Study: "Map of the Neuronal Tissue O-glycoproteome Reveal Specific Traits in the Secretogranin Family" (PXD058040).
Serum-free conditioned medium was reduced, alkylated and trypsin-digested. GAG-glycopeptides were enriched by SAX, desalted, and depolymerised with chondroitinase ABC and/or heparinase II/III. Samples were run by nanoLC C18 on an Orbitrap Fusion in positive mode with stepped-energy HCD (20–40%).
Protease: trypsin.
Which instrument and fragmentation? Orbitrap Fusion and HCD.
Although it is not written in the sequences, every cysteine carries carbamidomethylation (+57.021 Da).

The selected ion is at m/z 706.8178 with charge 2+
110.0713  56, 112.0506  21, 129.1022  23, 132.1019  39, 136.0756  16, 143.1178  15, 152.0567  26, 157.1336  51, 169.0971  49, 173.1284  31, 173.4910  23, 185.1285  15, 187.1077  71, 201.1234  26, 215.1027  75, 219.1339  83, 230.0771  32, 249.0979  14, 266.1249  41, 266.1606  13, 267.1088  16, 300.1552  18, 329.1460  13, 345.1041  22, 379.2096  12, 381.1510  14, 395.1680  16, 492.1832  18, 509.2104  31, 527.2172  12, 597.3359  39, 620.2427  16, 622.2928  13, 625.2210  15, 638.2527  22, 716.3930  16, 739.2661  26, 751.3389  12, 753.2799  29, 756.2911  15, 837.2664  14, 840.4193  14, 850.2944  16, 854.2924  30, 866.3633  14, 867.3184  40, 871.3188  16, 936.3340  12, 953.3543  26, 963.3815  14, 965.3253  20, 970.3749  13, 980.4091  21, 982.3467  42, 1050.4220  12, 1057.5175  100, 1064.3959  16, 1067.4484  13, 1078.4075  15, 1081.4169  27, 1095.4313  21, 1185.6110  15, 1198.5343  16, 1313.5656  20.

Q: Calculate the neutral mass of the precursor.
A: Multiplying (m/z − 1.00728) by 2 gives a neutral mass of 1411.621 Da.

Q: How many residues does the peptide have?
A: Residues: 12.

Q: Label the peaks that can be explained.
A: 132.1019 = y1 +L, 219.1339 = y2 +S, 597.3359 = y5 +HQL, 840.4193 = y7 +NE, 1198.5343 = y10 +NDE, 1313.5656 = y11 +D, 215.1027 = b2 +VD, 329.1460 = b3 +N, 953.3543 = b8, 1081.4169 = b9 +Q, 201.1234 = y2-18, 936.3340 = b8-17, 1064.3959 = b9-17, 187.1077 = a2, 345.1041 = int. DND, 379.2096 = int. HQL, 381.1510 = int. NEH, 395.1680 = int. EHQ, 509.2104 = int. NEHQ, 110.0713 = imm(H)

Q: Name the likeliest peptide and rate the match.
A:
1. VDNDENEHQLSL, very strong

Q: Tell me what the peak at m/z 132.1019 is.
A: The peak at m/z 132.1019 is the ion y1, which here means the last residue (L), charge 1+.

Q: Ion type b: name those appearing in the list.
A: b2, b3, b8 and b9.

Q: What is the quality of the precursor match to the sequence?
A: The deviation from the calculated m/z of 706.8181 is -0.4 ppm.

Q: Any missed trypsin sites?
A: The peptide contains none.